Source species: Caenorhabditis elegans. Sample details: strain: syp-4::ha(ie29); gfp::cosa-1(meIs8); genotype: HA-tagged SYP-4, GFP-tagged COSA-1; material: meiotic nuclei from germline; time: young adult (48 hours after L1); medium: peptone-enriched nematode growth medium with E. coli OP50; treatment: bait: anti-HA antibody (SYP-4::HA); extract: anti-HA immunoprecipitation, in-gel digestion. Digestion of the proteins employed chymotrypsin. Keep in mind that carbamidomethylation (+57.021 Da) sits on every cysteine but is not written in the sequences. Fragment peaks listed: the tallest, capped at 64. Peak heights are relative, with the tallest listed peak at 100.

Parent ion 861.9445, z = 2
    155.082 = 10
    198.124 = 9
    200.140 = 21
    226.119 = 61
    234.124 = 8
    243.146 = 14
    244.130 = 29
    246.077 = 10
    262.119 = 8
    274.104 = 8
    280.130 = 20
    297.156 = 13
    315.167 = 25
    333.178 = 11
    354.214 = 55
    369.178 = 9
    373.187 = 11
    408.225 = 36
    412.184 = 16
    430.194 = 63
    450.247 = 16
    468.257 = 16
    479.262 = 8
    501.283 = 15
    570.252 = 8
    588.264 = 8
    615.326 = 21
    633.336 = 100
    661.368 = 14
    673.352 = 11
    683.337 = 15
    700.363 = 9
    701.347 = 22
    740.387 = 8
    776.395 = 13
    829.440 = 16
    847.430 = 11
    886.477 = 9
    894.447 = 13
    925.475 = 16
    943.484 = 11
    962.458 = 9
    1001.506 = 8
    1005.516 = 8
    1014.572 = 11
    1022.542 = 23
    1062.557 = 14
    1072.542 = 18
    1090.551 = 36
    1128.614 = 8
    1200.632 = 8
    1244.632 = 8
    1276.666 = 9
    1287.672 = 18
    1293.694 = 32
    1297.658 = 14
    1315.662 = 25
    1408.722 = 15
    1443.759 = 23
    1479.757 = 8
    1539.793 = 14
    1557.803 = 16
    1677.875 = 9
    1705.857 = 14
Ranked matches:
  KDAN[Deamidated]GTIKNFPGAKNF - 90%
  DKAN[Deamidated]GTIKNFPGAKNF - 10%
Mods: deamidation on N4; Theoretical neutral mass: 1721.8737 Da; Share of listed intensity explained: 80%; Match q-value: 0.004; Protein match: Glutamate dehydrogenase (gdh-1, Q23621); Protein's organism: Caenorhabditis elegans; Order not fixed by the main ion series: K1-D2, G5-T6, P11-G12
What each peak is (best match): y6 at 633.336, b4 at 430.194, b2-H2O at 226.119, int PGAK at 354.214, y3 at 408.225, b10 at 1090.551, y12 at 1293.694, b2 at 244.130, b13 at 1315.662, b3 at 315.167, b14 at 1443.759, y9 at 1022.542, b7 at 701.347, int AK at 200.140, y2 at 280.130, a13 at 1287.672, b10-H2O at 1072.542, b15 at 1557.803, b9-H2O at 925.475, int PGAKN at 468.257, b4-H2O at 412.184, b8 at 829.440, y13 at 1408.722, b7-H2O at 683.337, b15-H2O at 1539.793, b13-H2O at 1297.658, a10 at 1062.557, int KN at 243.146, y8 at 894.447, b3-H2O at 297.156, b9 at 943.484, int FPGA at 373.187, a7 at 673.352, int PG at 155.082, y12-NH3 at 1276.666, b12 at 1244.632, y4 at 479.262, b6 at 588.264, int N[Deamidated]GT at 274.104, y14++ at 740.387, y2-H2O at 262.119, y9-NH3 at 1005.516, y14 at 1479.757, b6-H2O at 570.252